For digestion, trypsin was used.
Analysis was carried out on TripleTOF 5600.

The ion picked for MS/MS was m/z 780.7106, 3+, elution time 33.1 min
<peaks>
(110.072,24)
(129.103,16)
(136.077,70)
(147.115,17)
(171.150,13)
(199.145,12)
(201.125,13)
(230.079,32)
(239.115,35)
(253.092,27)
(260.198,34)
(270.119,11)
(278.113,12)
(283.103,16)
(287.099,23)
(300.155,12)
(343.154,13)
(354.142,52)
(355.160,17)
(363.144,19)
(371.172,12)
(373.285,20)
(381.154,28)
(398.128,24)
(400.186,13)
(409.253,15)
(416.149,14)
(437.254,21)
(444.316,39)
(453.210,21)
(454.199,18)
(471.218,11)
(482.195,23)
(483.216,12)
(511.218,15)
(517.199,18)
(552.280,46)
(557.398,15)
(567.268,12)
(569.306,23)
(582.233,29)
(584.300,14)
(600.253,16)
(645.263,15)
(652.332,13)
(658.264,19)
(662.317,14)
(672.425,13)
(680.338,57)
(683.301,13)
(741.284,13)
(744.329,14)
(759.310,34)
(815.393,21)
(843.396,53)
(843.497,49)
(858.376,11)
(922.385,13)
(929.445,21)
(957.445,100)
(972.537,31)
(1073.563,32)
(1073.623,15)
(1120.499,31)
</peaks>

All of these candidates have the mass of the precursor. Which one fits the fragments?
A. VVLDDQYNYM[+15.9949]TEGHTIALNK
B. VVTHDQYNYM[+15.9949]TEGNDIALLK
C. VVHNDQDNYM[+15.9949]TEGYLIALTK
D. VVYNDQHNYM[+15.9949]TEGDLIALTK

(B)

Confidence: firm
What each peak is:
m/z 147.115: y1
m/z 260.198: y2
m/z 373.285: y3
m/z 444.316: y4
m/z 557.398: y5
m/z 672.425: y6
m/z 843.497: y8
m/z 972.537: y9
m/z 1073.563: y10
m/z 199.145: b2
m/z 437.254: b4
m/z 552.280: b5
m/z 680.338: b6
m/z 843.396: b7
m/z 957.445: b8
m/z 1120.499: b9
m/z 129.103: y1-H2O
m/z 662.317: b6-H2O
m/z 171.150: a2
m/z 929.445: a8
m/z 201.125: int VT
m/z 230.079: int ND
m/z 239.115: int TH
m/z 253.092: int HD
m/z 278.113: int YN
m/z 287.099: int GND
m/z 300.155: int DIA
m/z 354.142: int THD
m/z 381.154: int HDQ
m/z 400.186: int GNDI
m/z 453.210: int VTHD
m/z 110.072: imm. H
m/z 136.077: imm. Y